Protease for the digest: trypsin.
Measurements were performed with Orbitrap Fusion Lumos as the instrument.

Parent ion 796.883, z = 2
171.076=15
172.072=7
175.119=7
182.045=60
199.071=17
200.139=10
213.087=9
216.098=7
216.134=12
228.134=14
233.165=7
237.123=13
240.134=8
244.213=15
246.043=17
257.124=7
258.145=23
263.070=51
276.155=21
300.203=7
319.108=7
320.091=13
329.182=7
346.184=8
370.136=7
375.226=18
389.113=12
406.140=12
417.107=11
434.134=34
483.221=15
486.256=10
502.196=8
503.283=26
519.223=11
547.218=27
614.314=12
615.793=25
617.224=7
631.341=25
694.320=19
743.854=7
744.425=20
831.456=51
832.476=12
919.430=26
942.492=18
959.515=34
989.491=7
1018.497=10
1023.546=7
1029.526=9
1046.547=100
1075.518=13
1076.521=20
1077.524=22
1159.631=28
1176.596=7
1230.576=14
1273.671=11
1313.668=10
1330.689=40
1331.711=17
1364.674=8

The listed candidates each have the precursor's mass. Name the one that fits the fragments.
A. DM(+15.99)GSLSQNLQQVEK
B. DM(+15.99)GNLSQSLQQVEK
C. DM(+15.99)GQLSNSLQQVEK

B: DM(+15.99)GNLSQSLQQVEK. Match counts for b and y ions: 9 for A, 15 for B and 10 for C.

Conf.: 0.99
Marked peaks: 172.072: int(GN), 199.071: b2-CH4SO, 200.139: int(NL-CO), 216.098: int(SQ), 228.134: int(NL), 257.124: int(QQ), 258.145: y2-H2O, 263.070: b2, 276.155: y2, 319.108: int(M(+15.99)GN), 320.091: b3, 329.182: int(LSQ), 370.136: b4-CH4SO, 375.226: y3, 406.140: a4, 417.107: b4-NH3, 434.134: b4, 483.221: b5-CH4SO, 486.256: y4-NH3, 503.283: y4, 519.223: a5, 547.218: b5, 614.314: y5-NH3, 617.224: b6-NH3, 631.341: y5, 744.425: y6, 831.456: y7, 942.492: y8-NH3, 959.515: y8, 1029.526: y9-NH3, 1046.547: y9, 1159.631: y10, 1273.671: y11, 1313.668: y12-NH3, 1330.689: y12